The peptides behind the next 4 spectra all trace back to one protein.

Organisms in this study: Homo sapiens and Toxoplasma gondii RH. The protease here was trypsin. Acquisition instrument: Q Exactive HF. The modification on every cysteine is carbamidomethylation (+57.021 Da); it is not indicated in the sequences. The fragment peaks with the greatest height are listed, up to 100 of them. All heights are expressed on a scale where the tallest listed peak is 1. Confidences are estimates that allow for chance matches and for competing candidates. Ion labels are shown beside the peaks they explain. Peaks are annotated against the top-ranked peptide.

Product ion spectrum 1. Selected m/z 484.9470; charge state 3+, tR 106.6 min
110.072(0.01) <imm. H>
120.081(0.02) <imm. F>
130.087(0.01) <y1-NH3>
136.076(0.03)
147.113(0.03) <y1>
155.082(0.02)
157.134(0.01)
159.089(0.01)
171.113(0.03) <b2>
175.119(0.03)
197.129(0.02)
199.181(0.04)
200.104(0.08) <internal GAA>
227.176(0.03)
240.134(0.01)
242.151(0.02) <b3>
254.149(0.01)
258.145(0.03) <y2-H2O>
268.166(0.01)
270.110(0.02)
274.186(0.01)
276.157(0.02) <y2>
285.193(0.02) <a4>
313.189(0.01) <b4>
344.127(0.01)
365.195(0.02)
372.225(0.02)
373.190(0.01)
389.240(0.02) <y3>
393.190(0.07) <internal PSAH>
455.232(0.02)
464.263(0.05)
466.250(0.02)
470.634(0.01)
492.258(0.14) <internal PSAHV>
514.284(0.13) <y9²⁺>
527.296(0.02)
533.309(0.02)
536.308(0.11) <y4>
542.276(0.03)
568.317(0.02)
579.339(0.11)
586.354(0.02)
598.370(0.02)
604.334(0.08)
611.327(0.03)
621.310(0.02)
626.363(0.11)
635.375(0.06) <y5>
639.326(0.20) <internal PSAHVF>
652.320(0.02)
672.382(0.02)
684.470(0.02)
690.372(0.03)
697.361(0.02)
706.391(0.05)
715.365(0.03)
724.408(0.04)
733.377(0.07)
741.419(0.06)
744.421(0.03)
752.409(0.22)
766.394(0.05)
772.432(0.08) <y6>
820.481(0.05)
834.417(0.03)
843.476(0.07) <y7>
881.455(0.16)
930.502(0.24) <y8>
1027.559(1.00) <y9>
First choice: IGAALPSAHVFIEK
Chance of being right: 0.99
Could also be: none in contention

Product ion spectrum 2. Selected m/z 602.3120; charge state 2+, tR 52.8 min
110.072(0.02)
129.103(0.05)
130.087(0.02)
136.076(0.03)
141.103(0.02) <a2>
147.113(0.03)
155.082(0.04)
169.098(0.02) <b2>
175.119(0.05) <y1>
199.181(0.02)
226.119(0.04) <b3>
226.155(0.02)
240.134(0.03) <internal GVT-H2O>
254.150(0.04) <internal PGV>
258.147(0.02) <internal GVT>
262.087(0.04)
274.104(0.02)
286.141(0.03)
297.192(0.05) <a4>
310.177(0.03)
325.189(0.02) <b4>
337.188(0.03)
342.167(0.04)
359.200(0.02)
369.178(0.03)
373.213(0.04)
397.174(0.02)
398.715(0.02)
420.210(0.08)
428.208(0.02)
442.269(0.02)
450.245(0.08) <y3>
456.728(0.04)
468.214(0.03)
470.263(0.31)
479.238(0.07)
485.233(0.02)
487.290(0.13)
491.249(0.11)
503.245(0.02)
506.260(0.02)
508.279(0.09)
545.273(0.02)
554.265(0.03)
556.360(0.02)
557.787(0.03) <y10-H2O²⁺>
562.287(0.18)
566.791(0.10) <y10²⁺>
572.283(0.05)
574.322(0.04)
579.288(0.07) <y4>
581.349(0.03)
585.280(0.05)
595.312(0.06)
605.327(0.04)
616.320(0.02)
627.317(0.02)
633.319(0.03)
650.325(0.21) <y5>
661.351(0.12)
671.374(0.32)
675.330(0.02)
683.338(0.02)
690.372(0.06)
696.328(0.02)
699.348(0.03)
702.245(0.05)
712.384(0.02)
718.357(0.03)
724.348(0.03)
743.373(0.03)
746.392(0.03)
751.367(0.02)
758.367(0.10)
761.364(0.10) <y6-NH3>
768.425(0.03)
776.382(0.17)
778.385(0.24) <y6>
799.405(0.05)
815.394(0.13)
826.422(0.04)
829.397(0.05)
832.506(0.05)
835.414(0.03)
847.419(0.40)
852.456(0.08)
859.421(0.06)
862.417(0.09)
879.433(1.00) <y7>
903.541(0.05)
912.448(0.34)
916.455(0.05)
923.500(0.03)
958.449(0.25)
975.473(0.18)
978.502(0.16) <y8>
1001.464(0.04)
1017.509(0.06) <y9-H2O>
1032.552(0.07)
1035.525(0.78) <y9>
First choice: APGVTQAEFQR
Chance of being right: 0.99
Could also be: none in contention
Probable second peptide in the scan: TGDSGLPSPSVGK [z=2] - y1 147.11, b3 274.10, y5 487.29, y6 574.32, y7 671.37

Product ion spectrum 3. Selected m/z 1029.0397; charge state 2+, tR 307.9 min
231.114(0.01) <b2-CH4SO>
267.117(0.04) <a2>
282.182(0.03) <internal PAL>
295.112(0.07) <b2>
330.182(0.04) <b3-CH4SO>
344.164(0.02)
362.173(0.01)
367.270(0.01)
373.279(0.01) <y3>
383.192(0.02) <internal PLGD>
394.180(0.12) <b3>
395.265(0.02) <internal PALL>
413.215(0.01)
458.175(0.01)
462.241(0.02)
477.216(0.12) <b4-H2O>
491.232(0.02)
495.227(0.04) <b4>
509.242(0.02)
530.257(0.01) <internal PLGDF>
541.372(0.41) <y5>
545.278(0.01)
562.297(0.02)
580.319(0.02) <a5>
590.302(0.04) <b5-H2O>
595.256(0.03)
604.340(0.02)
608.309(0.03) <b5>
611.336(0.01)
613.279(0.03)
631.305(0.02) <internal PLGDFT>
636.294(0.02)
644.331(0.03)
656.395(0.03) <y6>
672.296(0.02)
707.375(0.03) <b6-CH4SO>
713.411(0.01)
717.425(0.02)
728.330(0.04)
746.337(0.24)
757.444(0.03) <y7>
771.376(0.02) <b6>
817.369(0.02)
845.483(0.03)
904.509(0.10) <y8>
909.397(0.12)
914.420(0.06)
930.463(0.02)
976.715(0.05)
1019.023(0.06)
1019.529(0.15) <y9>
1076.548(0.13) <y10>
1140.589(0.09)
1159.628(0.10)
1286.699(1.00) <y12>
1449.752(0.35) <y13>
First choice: M[Oxidation]FVTLYPLGDFTDPALLK
Chance of being right: 0.99
Could also be: none in contention

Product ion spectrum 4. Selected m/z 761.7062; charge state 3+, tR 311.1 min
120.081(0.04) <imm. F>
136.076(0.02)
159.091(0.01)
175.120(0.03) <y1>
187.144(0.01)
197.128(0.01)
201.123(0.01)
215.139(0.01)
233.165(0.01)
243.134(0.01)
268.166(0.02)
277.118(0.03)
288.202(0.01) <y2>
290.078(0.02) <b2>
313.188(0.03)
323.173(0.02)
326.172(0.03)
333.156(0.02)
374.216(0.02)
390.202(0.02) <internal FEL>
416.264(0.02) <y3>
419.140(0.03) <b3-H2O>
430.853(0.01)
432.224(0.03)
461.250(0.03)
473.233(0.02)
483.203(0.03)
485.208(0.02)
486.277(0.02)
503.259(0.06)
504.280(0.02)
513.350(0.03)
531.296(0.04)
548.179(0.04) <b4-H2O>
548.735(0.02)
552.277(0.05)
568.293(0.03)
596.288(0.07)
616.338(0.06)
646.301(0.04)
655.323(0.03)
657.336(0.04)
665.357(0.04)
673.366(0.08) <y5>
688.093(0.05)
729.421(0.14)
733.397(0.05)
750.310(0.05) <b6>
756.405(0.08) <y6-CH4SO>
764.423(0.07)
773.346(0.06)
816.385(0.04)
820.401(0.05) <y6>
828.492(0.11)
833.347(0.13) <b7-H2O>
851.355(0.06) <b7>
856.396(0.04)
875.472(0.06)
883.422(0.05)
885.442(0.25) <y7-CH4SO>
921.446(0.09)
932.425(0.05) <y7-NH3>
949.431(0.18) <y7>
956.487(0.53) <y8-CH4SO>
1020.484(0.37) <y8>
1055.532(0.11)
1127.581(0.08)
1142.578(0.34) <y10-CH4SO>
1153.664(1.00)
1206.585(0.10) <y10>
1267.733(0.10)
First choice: ECFELATLLSVAEM[Oxidation]QEQLR
Chance of being right: 0.99
Could also be: none in contention
Probable second peptide in the scan: VVNFAPGPACLPVEVLLEAQR [z=3] - b3 313.19, y3 374.22, y4 503.26, b5 531.30, y7 828.49, y10 1153.66

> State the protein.
26S proteasome regulatory particle non-ATPase subunit, putative (BN1205_001250, A0A125YZ90, Toxoplasma gondii).

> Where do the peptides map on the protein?
APGVTQAEFQR (2-12), MFVTLYPLGDFTDPALLK (46-63), ECFELATLLSVAEMQEQLR (71-89), IGAALPSAHVFIEK (206-219).

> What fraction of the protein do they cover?
The protein has 376 residues and they cover 62 of them (16%).